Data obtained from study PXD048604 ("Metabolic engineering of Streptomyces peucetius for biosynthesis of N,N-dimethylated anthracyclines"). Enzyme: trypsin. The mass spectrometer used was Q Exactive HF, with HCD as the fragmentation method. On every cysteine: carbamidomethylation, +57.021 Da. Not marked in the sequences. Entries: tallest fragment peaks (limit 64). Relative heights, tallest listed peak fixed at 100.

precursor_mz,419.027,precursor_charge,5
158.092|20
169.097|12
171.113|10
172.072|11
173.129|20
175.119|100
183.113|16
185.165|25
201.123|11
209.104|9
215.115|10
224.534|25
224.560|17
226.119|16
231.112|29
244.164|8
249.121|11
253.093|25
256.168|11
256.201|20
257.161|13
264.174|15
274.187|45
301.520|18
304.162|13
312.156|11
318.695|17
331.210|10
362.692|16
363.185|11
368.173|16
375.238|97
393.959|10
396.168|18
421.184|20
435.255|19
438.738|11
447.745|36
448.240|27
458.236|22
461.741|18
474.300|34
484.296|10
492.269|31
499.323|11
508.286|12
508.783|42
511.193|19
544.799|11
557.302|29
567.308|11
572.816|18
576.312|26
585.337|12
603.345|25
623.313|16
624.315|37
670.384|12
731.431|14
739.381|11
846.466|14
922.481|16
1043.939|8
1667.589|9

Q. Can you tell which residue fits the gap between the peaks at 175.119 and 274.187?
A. The match is valine (V): gap 99.068, residue mass 99.068.

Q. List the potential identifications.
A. EFHDKLGLPAHDKEVTVR
Match probability: 99%

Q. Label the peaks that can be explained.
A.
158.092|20 y1-NH3
169.097|12 int PA
171.113|10 int LG
172.072|11 unassigned
173.129|20 int VT-CO
175.119|100 y1
183.113|16 int VT-H2O
185.165|25 unassigned
201.123|11 int VT
209.104|9 int AH
215.115|10 unassigned
224.534|25 unassigned
224.560|17 unassigned
226.119|16 unassigned
231.112|29 unassigned
244.164|8 unassigned
249.121|11 a2
253.093|25 int HD
256.168|11 unassigned
256.201|20 unassigned
257.161|13 y2-NH3
264.174|15 unassigned
274.187|45 y2
301.520|18 unassigned
304.162|13 unassigned
312.156|11 unassigned
318.695|17 unassigned
331.210|10 unassigned
362.692|16 unassigned
363.185|11 unassigned
368.173|16 unassigned
375.238|97 y3
393.959|10 unassigned
396.168|18 b3-H2O
421.184|20 int PAHD
435.255|19 unassigned
438.738|11 unassigned
447.745|36 unassigned
448.240|27 unassigned
458.236|22 unassigned
461.741|18 b8-H2O++
474.300|34 y4
484.296|10 unassigned
492.269|31 y8++
499.323|11 unassigned
508.286|12 unassigned
508.783|42 unassigned
511.193|19 b4-H2O
544.799|11 unassigned
557.302|29 unassigned
567.308|11 y10-H2O++
572.816|18 unassigned
576.312|26 y10++
585.337|12 y5-H2O
603.345|25 y5
623.313|16 b11++
624.315|37 unassigned
670.384|12 unassigned
731.431|14 y6
739.381|11 unassigned
846.466|14 y7
922.481|16 b8-H2O
1043.939|8 unassigned
1667.589|9 unassigned

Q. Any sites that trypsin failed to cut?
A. Yes, 2: after K5 and K13.

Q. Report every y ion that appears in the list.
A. y1, y2, y3, y4, y5, y6, y7, y8 and y10.